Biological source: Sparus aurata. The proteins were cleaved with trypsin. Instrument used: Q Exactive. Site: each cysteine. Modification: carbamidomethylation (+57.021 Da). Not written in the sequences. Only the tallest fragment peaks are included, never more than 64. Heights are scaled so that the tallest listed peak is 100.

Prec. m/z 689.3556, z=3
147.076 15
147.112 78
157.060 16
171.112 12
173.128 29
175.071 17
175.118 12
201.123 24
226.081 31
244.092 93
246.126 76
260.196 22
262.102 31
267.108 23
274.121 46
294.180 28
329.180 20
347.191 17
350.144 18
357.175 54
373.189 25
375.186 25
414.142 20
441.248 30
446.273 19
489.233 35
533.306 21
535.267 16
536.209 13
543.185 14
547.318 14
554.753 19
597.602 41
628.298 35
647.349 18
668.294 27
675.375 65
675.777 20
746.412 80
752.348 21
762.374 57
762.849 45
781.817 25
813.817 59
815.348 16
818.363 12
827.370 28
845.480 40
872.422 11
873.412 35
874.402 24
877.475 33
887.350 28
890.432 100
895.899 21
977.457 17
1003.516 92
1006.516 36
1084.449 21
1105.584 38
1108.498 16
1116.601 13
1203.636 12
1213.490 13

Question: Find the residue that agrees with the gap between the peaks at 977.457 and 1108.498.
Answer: Peak-to-peak difference 131.041; matches methionine (M), residue mass 131.040.

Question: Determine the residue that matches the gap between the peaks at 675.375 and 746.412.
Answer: A difference of 71.037 is observed; it matches alanine (A), residue mass 71.037.

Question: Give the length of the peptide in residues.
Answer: The peptide has 20 residues.

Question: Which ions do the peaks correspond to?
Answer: y1 at 175.118, y4 at 446.273, y5 at 547.318, y7 at 675.375, y8 at 746.412, y9 at 845.480, b2 at 171.112, b4 at 373.189, b7 at 752.348, b9 at 977.457, b9^2 at 489.233, b10 at 1108.498, b10^2 at 554.753

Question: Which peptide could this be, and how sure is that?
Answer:
- VAMANHQPQMLVAGATSIAR, 0.90

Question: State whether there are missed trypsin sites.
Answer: None.

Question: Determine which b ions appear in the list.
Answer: b2, b4, b7, b9 and b10.